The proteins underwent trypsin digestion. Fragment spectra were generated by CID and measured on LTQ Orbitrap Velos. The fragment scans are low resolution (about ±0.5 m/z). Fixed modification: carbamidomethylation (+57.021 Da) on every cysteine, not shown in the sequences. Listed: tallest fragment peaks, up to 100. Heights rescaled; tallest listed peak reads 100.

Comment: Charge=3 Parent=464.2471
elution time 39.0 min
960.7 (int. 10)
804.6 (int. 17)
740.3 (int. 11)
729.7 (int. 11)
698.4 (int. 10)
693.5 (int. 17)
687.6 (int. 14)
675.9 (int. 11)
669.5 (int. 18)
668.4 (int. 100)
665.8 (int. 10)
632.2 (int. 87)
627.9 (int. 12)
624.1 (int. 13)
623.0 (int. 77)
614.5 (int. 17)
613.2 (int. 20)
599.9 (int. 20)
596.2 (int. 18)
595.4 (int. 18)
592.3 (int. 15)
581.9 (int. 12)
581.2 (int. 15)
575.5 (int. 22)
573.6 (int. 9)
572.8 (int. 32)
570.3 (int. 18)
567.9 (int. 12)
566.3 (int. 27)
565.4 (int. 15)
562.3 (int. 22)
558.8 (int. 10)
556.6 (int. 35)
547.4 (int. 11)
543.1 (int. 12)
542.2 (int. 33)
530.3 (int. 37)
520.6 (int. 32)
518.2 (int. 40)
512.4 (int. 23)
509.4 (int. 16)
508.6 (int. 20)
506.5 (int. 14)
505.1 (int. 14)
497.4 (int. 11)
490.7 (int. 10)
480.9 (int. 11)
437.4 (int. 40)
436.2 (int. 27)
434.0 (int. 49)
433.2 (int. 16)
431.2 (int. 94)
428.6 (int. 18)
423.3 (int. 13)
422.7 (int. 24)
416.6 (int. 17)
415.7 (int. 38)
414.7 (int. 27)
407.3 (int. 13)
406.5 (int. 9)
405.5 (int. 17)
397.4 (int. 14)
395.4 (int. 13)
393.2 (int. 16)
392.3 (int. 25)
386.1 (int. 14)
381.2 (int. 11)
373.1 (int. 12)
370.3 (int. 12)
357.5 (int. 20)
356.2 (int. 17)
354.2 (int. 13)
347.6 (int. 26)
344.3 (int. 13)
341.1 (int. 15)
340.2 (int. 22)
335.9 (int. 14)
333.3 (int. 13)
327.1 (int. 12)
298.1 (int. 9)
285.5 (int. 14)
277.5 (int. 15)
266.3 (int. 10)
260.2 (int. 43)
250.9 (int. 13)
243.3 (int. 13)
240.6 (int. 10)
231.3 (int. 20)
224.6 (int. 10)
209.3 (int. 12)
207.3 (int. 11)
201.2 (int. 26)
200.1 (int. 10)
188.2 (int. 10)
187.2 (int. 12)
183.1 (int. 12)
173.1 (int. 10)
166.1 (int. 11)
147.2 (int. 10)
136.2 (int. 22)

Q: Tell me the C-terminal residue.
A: K (lysine).

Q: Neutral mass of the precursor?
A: 1389.719 Da, from (m/z − 1.00728) × 3.

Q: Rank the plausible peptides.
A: KLDFGHYVFHK
Estimated probability: 99%

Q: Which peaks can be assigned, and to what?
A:
imm(Y): 136.2
y1: 147.2
y6++ or b10+++: 415.7
y3 or b7++: 431.2
b8++: 480.9
y8++: 518.2
y4: 530.3
y9++: 575.5
b10++: 623.0
y10++: 632.2
y5: 693.5
b6: 698.4

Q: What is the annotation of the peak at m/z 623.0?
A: That's b10++ at m/z 623.0, in other words the first 10 residues (KLDFGHYVFH), charge 2+.

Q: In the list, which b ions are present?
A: b6, b8 and b10.

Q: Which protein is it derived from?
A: CFAP97 domain containing 1 (A0A8D1S5G6), residues 26 to 36; it is shared, with other genes numbering 2.

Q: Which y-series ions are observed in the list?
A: y1, y4, y5, y8, y9 and y10.